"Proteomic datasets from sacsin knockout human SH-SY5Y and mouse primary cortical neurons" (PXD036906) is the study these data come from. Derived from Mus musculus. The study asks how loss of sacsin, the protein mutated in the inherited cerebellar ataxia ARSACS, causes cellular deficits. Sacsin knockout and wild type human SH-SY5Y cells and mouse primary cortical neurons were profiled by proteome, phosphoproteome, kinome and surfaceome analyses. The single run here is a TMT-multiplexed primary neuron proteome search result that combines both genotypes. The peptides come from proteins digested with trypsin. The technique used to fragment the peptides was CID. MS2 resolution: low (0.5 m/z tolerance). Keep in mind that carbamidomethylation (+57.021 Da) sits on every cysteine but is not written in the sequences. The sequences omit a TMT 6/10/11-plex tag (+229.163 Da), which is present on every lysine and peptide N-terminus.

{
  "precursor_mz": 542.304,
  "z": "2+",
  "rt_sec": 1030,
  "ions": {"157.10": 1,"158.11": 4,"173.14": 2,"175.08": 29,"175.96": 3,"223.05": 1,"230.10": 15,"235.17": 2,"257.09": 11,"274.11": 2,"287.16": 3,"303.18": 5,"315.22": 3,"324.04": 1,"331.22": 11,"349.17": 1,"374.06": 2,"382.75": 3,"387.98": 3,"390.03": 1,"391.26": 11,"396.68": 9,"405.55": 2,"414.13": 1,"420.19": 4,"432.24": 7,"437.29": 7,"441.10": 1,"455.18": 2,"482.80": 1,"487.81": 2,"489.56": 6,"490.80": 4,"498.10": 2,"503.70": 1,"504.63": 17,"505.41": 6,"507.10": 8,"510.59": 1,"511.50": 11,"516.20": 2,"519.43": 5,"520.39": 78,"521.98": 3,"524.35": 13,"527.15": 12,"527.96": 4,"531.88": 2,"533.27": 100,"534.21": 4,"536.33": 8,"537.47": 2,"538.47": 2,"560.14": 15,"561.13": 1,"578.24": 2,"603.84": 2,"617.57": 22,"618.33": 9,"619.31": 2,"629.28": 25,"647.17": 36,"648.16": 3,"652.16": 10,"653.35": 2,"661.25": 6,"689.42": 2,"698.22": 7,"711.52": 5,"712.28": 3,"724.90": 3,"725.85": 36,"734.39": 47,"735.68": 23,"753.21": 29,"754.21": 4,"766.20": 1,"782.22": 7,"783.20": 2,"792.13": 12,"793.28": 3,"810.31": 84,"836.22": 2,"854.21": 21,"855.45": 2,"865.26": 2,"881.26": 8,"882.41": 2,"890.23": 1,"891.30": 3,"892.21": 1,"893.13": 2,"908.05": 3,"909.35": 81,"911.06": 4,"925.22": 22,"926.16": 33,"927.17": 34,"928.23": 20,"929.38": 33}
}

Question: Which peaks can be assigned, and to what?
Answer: {"175.08": "y1 +R", "437.29": "y3 +YV", "524.35": "y4 +S", "652.16": "y5 +Q", "753.21": "y6 +T", "331.22": "b1 +T", "432.24": "b2 +T", "560.14": "b3 +Q", "647.17": "b4 +S", "810.31": "b5 +Y", "909.35": "b6 +V", "257.09": "y2-NH3", "420.19": "y3-NH3", "507.10": "y4-NH3", "629.28": "b4-H2O", "891.30": "b6-H2O", "303.18": "a1", "533.27": "precursor-H2O(2+)", "561.13": "b3 13C", "648.16": "b4 13C", "653.35": "y5 13C", "754.21": "y6 13C", "892.21": "b6-H2O 13C"}

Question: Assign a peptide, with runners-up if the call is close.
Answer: TTQSYVR - 0.99

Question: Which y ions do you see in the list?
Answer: y1, y3, y4, y5 and y6.

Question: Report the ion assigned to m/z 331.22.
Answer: The peak at m/z 331.22 belongs to b1, i.e. the first residue (T), charge 1+.

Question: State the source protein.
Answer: Neurotrophic factor BDNF precursor form (Bdnf, P21237), residues 212 to 218; it is shared, with other genes numbering 2.

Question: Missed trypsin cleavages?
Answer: It has none.